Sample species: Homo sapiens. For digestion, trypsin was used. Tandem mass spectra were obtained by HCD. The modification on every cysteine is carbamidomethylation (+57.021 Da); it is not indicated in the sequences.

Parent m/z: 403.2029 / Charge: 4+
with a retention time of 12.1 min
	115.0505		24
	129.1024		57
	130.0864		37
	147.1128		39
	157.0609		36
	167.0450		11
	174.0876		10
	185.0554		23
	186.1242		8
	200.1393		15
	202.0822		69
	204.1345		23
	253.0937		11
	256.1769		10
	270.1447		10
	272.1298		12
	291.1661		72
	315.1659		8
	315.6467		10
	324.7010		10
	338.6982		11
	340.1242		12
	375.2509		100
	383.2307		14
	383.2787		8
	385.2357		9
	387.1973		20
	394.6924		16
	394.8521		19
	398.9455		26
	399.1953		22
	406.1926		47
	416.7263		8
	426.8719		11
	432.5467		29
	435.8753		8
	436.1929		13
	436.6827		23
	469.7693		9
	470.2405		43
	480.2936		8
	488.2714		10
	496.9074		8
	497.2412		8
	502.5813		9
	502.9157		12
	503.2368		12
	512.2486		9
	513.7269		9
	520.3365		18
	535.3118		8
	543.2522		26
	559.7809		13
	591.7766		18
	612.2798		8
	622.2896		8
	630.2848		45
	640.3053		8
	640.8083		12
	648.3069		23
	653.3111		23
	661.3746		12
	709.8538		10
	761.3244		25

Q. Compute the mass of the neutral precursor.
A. (m/z − 1.00728) × 4 = 1608.782 Da.

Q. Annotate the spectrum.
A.
147.1128: y1
204.1345: y2
291.1661: y3
406.1926: y4
543.2522: y5
272.1298: y5^2+
630.2848: y6
315.6467: y6^2+
761.3244: y7
513.7269: y9^2+
591.7766: y10^2+
394.8521: y10^3+
432.5467: y11^3+
470.2405: y12^3+
202.0822: b2
315.1659: b3
129.1024: y1-H2O
130.0864: y1-NH3
186.1242: y2-H2O
612.2798: y6-H2O
436.1929: y8-H2O^2+
436.6827: y8-NH3^2+
185.0554: b2-NH3
416.7263: b7-NH3^2+
174.0876: a2
398.9455: p-NH3^4+
253.0937: internal HD
340.1242: internal SHD
383.2787: internal LIR
520.3365: internal LIRH
535.3118: internal IRHQ
399.1953: p-NH3^4+ 13C

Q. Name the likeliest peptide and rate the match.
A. SNLIRHQMSHDSGK
Posterior probability: 0.99

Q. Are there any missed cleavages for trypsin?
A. Missed after R5; count 1.

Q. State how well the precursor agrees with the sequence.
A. theoretical_mz=403.2020; error=+2.1 ppm.

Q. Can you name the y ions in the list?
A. y1, y2, y3, y4, y5, y6, y7, y9, y10, y11 and y12.